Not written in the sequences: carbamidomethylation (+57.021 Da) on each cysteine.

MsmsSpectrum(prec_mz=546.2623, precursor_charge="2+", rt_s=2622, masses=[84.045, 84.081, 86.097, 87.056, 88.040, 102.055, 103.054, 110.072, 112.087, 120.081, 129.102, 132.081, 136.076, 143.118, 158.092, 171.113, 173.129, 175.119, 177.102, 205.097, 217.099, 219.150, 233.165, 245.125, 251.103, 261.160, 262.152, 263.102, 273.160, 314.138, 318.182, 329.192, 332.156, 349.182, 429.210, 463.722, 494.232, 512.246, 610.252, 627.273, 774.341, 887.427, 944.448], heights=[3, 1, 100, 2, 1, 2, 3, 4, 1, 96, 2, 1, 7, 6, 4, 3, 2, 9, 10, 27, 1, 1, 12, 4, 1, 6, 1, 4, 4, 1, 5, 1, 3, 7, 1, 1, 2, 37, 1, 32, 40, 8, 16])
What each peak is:
627.273,y5
314.138,y5++
774.341,y6
887.427,y7
944.448,y8
205.097,b2
318.182,b3
129.102,y1-H2O
610.252,y5-NH3
463.722,y8-H2O++
177.102,a2
143.118,int GL-CO
171.113,int GL
233.165,int LF-CO
261.160,int LF
84.045,E-H2O immonium
84.081,K-NH3 immonium
86.097,L/I immonium
102.055,E immonium
120.081,F immonium
Plausible peptides:
* FGLFS(ph)AEIK - toss-up, 60%
Observed mass: 1090.510 Da

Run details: The sample comes from Homo sapiens. Conditions of this sample: strain: HEK293T; material: cells; treatment: paclitaxel (mitotic arrest); time: mitosis; medium: DMEM with 10% fetal bovine serum; extract: anti-FLAG immunoprecipitation, in-gel digest. Protein digestion was performed with trypsin. Instrument and fragmentation method: Q Exactive HF, HCD.